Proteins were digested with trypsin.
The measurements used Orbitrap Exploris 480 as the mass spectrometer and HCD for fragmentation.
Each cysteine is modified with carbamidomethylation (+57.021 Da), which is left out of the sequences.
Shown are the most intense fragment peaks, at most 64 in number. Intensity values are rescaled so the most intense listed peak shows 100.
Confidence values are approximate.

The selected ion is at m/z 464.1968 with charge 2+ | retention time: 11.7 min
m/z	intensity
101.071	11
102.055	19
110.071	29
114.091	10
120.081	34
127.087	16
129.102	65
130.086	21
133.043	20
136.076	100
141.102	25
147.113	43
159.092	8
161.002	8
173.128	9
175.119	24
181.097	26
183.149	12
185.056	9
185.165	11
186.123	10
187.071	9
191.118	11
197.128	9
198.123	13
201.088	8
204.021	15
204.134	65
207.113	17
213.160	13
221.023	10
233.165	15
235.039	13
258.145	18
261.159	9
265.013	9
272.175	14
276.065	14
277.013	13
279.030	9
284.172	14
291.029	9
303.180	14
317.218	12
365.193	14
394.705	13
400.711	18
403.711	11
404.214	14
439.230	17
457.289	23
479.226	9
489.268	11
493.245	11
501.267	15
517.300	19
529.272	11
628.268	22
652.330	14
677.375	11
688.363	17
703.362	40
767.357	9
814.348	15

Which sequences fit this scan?
1. CDYDVQK (prob. 98%)

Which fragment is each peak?
y1 at 147.11 | y4 at 489.27 | y5 at 652.33 | y6 at 767.36 | b2 at 276.07 | y1-H2O at 129.10 | y1-NH3 at 130.09 | y2-NH3 at 258.15 | a1 at 133.04 | imm Q at 101.07 | imm Y at 136.08

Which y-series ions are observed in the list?
y1, y4, y5 and y6.

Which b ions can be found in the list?
b2.

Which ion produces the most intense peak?
m/z 136.076 is identified as imm Y, representing the immonium ion of tyrosine.

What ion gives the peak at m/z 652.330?
The ion observed at m/z 652.330 is y5. It represents the last 5 residues (YDVQK), charge 1+.